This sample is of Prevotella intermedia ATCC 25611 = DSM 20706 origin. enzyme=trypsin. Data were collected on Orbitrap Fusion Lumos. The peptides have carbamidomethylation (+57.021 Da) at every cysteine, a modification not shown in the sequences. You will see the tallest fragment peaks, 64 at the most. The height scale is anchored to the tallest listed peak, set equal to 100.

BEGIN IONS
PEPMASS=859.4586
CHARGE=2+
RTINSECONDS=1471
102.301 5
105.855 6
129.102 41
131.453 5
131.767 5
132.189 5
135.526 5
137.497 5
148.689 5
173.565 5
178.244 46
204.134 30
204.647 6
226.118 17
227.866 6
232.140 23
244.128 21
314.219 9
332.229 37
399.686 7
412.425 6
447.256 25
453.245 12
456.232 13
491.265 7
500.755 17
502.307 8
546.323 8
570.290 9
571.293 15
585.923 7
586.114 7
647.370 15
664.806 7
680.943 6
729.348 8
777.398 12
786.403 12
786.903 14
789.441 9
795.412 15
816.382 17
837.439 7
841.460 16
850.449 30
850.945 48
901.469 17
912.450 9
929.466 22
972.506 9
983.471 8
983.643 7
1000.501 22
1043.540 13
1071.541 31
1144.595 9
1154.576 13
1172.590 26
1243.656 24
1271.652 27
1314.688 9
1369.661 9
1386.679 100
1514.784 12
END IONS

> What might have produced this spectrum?
* REENSISLAATVDKGK (99%)

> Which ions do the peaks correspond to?
129.102 y1-H2O, 204.134 y2, 244.128 int. DK, 314.219 y3-H2O, 332.229 y3, 447.256 y4, 456.232 b8-H2O++, 500.755 b9++, 546.323 y5, 647.370 y6, 729.348 b6, 777.398 b15-H2O++, 786.403 b15++, 786.903 b15++ isotope, 789.441 y8, 816.382 b7, 850.449 precursor-H2O++, 850.945 precursor-NH3++, 901.469 a8, 929.466 b8, 972.506 a9, 983.471 b9-NH3, 1000.501 b9, 1043.540 a10, 1071.541 b10, 1144.595 a11, 1154.576 b11-H2O, 1172.590 b11, 1243.656 a12, 1271.652 b12, 1369.661 b13-NH3, 1386.679 b13, 1514.784 b14

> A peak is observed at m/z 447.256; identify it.
Ion: y4. m/z: 447.256. Corresponds to the last 4 residues (DKGK), charge 1+.